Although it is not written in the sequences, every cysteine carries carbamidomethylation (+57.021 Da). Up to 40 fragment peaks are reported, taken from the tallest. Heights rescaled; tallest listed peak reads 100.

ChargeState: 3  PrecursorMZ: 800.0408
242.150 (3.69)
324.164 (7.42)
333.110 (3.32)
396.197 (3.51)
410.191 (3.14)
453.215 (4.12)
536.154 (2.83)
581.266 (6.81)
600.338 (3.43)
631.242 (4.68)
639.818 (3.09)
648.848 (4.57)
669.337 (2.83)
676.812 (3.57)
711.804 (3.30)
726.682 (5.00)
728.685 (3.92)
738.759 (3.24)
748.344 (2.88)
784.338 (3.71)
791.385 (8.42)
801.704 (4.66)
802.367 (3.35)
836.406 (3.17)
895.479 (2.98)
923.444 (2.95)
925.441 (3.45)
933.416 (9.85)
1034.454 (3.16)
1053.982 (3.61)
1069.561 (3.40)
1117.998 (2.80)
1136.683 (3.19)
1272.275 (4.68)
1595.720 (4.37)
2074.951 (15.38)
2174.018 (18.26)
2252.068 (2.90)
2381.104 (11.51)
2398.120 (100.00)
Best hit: SHVETAGHNIDTCYHVSITEK - probable
Precursor mass error: -0.6 ppm; Explained intensity: 61%; Bond coverage: 8 of 20; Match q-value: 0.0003; Species: Homo sapiens; Observed mass: 2397.101 Da; Residues the ladder does not order: S1-H2, T5-H8, T12-C13, Y14-K21
Peak labels: 2398.12 (parent); 2174.02 (y19); 2074.95 (y18); 933.42 (b9); 324.16 (b3); 581.27 (b11++); 453.22 (b4); 784.34 (b14-H2O++); 676.81 (y11++); 711.80 (b13++); 410.19 (b8++); 1118.00 (b20-NH3++)

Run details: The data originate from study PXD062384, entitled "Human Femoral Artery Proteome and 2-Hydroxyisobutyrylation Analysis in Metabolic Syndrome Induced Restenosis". Sample organism: Homo sapiens. The sample was digested using trypsin. Acquisition was done on timsTOF Pro. Processing: isotope clusters collapsed and converted to charge 1; other peaks left as measured.